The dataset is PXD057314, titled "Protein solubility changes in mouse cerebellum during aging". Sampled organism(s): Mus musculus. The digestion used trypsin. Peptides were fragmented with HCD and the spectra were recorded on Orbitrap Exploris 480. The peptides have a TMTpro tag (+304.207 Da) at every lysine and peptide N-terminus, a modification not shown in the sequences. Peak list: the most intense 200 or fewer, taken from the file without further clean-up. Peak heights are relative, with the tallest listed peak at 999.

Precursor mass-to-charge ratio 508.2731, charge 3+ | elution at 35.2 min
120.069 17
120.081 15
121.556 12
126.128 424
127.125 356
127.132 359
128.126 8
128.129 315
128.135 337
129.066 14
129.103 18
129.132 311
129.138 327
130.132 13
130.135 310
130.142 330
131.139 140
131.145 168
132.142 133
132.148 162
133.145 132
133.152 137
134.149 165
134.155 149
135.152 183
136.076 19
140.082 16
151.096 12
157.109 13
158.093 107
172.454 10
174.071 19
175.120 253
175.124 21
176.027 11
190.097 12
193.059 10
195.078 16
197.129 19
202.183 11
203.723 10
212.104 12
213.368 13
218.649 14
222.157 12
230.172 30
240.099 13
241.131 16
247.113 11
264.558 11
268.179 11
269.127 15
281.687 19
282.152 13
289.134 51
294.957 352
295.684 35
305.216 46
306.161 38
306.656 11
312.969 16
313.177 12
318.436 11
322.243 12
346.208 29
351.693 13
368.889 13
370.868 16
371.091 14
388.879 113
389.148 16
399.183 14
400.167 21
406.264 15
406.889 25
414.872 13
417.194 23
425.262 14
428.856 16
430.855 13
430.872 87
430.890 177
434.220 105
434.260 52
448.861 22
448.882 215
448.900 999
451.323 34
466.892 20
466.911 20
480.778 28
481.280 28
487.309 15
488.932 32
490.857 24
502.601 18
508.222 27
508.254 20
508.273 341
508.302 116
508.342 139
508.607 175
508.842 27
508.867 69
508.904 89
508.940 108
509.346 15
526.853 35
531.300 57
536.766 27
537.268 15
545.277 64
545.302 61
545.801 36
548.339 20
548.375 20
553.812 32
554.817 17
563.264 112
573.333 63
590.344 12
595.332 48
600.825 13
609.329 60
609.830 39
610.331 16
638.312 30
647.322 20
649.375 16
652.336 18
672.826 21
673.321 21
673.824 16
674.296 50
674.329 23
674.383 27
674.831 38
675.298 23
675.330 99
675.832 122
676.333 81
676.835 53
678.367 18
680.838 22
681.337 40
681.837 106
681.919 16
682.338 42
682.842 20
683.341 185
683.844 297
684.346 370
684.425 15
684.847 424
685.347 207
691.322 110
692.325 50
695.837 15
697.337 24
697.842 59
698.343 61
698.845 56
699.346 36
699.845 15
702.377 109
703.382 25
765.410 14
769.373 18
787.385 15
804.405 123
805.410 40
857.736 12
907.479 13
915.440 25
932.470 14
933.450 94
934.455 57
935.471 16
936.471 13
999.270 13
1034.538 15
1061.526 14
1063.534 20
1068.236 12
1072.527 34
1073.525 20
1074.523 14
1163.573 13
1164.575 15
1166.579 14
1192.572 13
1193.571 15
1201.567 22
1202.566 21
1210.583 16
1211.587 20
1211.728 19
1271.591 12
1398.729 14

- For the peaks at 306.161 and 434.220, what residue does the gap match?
  The separation is 128.059, consistent with glutamine (Q) at residue mass 128.059.

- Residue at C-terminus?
  R = arginine.

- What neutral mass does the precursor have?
  1521.797 Da, where the mass equals 3 times (m/z − 1.00728).

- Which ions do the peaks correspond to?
  175.120 y1 +R; 306.161 y2 +M; 434.220 y3 +Q; 563.264 y4 +E; 691.322 y5 +Q; 804.405 y6 +L; 933.450 y7 +E; 545.277 y8²⁺ +R; 434.260 b1 +E; 295.684 b2²⁺ +R; 480.778 b5²⁺ +ELQ; 545.302 b6²⁺ +E; 609.329 b7²⁺ +Q; 157.109 y1-H2O; 158.093 y1-NH3; 289.134 y2-NH3; 417.194 y3-NH3; 674.296 y5-NH3; 787.385 y6-NH3; 915.440 y7-H2O; 1072.527 y8-NH3; 536.766 y8-NH3²⁺; 573.333 b2-NH3; 702.377 b3-NH3; 351.693 b3-NH3²⁺; 406.264 a1; 502.601 p-NH3³⁺; 508.273 p³⁺; 389.148 int. EQM; 305.216 whole tag; 126.128 tag reporter; 127.125 tag reporter; 127.132 tag reporter; 128.126 tag reporter; 128.129 tag reporter; 128.135 tag reporter; 129.132 tag reporter; 129.138 tag reporter; 130.132 tag reporter; 130.135 tag reporter; 130.142 tag reporter; 131.139 tag reporter; 131.145 tag reporter; 132.142 tag reporter; 132.148 tag reporter; 133.145 tag reporter; 133.152 tag reporter; 134.149 tag reporter; 134.155 tag reporter; 135.152 tag reporter; 481.280 b5²⁺ isotope; 508.607 p³⁺ isotope; 537.268 y8-NH3²⁺ isotope; 545.801 b6²⁺ isotope; 609.830 b7²⁺ isotope; 610.331 b7²⁺ 2nd isotope; 692.325 y5 isotope; 703.382 b3-NH3 isotope; 805.410 y6 isotope; 934.455 y7 isotope; 1073.525 y8-NH3 isotope; 1074.523 y8-NH3 2nd isotope

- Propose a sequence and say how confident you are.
  ERELQEQMR
ID confidence: 99%

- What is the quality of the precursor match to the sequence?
  With a calculated m/z of 508.2704, the error comes to +5.3 ppm.

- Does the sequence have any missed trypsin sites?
  Total missed: 1 (after R2).

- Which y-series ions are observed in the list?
  y1, y2, y3, y4, y5, y6, y7 and y8.